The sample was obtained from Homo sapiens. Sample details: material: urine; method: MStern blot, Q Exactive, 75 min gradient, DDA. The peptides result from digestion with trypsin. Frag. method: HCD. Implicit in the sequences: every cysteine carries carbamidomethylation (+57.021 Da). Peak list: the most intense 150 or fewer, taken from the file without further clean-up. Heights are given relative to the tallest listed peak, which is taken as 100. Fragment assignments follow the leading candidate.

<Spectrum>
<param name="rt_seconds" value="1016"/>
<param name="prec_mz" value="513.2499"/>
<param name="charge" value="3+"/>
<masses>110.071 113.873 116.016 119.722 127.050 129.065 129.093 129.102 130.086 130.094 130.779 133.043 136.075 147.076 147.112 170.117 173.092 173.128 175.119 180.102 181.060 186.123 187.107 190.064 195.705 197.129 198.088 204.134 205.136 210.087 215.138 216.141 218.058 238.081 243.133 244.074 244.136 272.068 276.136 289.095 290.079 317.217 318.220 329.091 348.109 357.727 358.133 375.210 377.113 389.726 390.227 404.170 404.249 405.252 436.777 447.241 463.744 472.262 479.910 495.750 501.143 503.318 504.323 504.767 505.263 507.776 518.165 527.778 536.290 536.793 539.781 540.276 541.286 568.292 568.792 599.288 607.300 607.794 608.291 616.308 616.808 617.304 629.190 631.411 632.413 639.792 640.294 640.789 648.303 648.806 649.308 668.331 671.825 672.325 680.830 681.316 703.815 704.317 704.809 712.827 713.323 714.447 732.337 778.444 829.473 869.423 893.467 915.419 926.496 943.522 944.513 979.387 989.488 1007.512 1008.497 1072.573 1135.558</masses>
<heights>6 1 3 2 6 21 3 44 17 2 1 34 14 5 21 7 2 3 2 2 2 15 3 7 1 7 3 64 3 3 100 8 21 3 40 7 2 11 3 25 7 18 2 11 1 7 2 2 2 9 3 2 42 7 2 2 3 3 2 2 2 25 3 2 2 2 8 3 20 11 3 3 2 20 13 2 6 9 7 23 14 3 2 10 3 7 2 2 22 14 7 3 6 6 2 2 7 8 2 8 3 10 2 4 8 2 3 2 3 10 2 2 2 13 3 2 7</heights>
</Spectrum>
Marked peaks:
y(1)	147.112
y(2)	204.134
y(3)	317.217
y(4)	404.249
y(5)	503.318
y(6)	631.411
y(7)	778.444
y(7)^2	389.726
y(8)	893.467
y(8)^2	447.241
y(9)	1007.512
y(10)^2	539.781
y(11)^2	568.292
y(12)^2	648.303
y(13)^2	712.827
b(2)	243.133
y(1)-18	129.102
y(1)-17	130.086
y(2)-18	186.123
y(2)-17	187.107
y(7)-64	714.447
y(7)-64^2	357.727
y(8)-64	829.473
y(9)-64	943.522
y(9)-17^2	495.750
y(11)-64^2	536.290
y(12)-64^2	616.308
y(12)-17^2	639.792
y(13)-64^2	680.830
y(13)-18^2	703.815
y(13)-17^2	704.317
a(2)	215.138
internal GA	129.065
internal CG-28	190.064
internal CG	218.058
internal EC-18	272.068
internal M[Oxidation]K	276.136
internal CGA	289.095
internal EC	290.079
internal GAND	358.133
internal NDM[Oxidation]	377.113
Imm-C(cam)	133.043
y(2) iso1	205.136
a(2) iso1	216.141
b(2) iso1	244.136
y(3) iso1	318.220
y(7)^2 iso1	390.227
y(4) iso1	405.252
y(5) iso1	504.323
y(11)-64^2 iso1	536.793
y(11)^2 iso1	568.792
y(12)-64^2 iso1	616.808
y(12)-64^2 iso2	617.304
y(6) iso1	632.413
y(12)-17^2 iso1	640.294
y(12)^2 iso1	648.806
y(12)^2 iso2	649.308
y(13)^2 iso1	713.323
Best hit: LECGANDM[Oxidation]KVSLGK
P(correct): 99%
Modified residues: oxidation on M8; Error: +0.2 ppm; Matched intensity: 80%; Taxon: Homo sapiens; Observed mass: 1536.728 Da; Residues whose order the peaks leave open: none